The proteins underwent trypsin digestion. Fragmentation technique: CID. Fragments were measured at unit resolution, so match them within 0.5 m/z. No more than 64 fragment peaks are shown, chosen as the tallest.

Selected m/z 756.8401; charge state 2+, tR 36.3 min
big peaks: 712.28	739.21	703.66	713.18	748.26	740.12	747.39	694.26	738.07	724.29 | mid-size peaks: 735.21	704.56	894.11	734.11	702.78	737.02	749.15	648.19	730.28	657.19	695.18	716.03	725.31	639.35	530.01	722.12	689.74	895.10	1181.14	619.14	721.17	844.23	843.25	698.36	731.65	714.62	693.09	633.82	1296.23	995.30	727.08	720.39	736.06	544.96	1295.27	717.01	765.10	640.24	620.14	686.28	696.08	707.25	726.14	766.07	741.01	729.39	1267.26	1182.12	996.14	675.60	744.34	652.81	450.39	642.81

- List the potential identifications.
  WGHLEAAETDANQA (confidence 0.99)

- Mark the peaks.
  {"619.14": "y(6)", "748.26": "y(7)", "694.26": "b(6)", "995.30": "b(9)", "712.28": "b(13)^2+", "730.28": "y(7)-H2O", "747.39": "b(7)-H2O", "749.15": "y(7) isotope", "996.14": "b(9) isotope"}